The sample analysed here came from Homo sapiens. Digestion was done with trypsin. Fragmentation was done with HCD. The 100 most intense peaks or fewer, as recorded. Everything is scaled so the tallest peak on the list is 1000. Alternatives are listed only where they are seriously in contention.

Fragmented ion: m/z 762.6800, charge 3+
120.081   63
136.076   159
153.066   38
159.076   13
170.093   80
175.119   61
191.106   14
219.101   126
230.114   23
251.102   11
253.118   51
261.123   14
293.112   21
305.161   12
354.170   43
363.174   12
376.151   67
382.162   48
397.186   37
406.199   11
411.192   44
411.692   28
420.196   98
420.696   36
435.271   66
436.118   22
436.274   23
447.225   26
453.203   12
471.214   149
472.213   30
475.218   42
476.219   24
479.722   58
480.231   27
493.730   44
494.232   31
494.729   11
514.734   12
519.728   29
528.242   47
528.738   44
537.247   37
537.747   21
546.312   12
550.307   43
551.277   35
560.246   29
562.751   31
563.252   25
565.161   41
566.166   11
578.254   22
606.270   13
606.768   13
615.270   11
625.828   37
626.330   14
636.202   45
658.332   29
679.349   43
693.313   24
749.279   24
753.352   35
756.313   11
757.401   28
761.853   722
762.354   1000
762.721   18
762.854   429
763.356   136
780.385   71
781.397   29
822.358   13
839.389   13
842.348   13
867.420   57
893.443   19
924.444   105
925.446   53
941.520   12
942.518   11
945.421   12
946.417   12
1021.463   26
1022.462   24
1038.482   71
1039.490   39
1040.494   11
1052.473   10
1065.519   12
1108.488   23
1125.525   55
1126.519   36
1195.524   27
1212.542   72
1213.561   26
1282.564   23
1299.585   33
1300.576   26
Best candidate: [+42.0106]-QLMHSSNFSSSNGSTEDLFR
Confidence in the match: firm
PTMs: acetylation on the N-terminus; Explained intensity: 19%; Backbone bonds with an ion: 11 of 19; Precursor neutral mass: 2285.018 Da
Ions assigned: 120.081 = F immonium; 175.119 = y1; 305.161 = y2-NH3; 397.186 = b3-H2O; 435.271 = y3; 436.274 = y3 M+1; 550.307 = y4; 606.768 = y11^2+; 679.349 = y5; 780.385 = y6; 822.358 = b7-H2O; 867.420 = y7; 924.444 = y8; 925.446 = y8 M+1; 1021.463 = y9-NH3; 1022.462 = y9-NH3 M+1; 1038.482 = y9; 1039.490 = y9 M+1; 1040.494 = y9 M+2; 1108.488 = y10-NH3; 1125.525 = y10; 1126.519 = y10 M+1; 1195.524 = y11-NH3; 1212.542 = y11; 1282.564 = y12-NH3; 1299.585 = y12